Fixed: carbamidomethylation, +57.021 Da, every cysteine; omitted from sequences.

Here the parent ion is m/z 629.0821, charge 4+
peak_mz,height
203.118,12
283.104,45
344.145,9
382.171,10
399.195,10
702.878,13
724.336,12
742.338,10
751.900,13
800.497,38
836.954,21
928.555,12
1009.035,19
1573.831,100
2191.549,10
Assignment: ANGGVVEDVVAVVNRMEGAEEKLK (low, 60%)
Matched peaks: 1573.831 y14 | 283.104 b4-NH3 | 836.954 y15++ | 751.900 y13++ | 382.171 b5-NH3 | 399.195 b5 | 742.338 b8 | 344.145 int(VED)

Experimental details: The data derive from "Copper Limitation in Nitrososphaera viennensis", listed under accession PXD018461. In terms of species, the sample is from Nitrososphaera viennensis EN76. Conditions of this sample: strain: EN76; material: cells; treatment: copper limitation (TETA chelator); time: 13 days; extract: TRIzol protein extract. The digestion used trypsin. The experiment used Q Exactive Plus as its mass spectrometer. Where isotope peaks gave a fragment's charge, it was converted to its singly charged m/z.